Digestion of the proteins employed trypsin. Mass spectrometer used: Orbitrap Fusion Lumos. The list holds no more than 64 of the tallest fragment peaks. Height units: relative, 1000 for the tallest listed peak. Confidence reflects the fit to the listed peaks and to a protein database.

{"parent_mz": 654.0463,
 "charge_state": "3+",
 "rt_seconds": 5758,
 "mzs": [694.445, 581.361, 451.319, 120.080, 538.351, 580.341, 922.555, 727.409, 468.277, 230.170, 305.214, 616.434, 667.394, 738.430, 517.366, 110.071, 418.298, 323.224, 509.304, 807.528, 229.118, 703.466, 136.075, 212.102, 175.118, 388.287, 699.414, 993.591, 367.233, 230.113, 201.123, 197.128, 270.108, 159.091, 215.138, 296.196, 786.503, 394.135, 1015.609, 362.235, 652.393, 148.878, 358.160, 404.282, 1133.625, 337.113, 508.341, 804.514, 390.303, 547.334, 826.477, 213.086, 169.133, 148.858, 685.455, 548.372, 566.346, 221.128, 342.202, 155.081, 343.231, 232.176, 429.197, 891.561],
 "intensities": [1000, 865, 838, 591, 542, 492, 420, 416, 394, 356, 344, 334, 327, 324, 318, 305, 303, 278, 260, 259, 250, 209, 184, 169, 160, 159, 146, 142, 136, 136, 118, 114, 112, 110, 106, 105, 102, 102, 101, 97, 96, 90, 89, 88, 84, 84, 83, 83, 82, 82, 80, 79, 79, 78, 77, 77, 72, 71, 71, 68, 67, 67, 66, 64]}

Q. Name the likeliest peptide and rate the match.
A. [TMTpro]-YLILN[Deamidated]ATQAESK[TMTpro]
Certainty: almost certain, 99%

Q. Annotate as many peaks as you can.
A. imm Y (136.08), tag ion (305.21), int(ILN[Deamidated]) (342.20), y1 (451.32), b1 (468.28), y2 (538.35), b2 (581.36), y3 (667.39), b3 (694.45), y4 (738.43), b4 (807.53), b5 (922.56), b6 (993.59)

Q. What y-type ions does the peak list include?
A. y1, y2, y3 and y4.

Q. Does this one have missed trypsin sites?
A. No, none.